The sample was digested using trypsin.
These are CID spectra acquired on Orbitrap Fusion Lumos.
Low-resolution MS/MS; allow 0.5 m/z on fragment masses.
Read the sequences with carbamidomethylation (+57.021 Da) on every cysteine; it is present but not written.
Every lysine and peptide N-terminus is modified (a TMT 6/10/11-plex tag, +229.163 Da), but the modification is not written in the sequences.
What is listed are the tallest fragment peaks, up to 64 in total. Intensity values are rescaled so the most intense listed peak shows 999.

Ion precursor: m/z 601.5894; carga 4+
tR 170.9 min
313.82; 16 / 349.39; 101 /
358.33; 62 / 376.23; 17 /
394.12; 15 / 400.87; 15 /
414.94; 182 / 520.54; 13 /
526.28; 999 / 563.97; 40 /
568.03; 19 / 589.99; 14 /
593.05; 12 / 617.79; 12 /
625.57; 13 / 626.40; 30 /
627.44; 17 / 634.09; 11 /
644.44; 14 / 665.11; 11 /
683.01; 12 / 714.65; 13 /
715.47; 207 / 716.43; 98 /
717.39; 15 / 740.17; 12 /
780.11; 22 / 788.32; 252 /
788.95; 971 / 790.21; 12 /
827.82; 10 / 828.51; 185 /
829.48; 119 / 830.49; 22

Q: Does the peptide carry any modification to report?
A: No modifications to list.

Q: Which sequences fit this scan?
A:
1. SILTAIPNDDPYFHITK (0.99)

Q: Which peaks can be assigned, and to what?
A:
788.32,y11++
526.28,y11+++
563.97,y12+++
715.47,b5
828.51,b6
414.94,b6++
716.43,b5 iso1
829.48,b6 iso1

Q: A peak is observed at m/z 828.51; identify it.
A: The signal at m/z 828.51 corresponds to b6, namely the first 6 residues (SILTAI), charge 1+.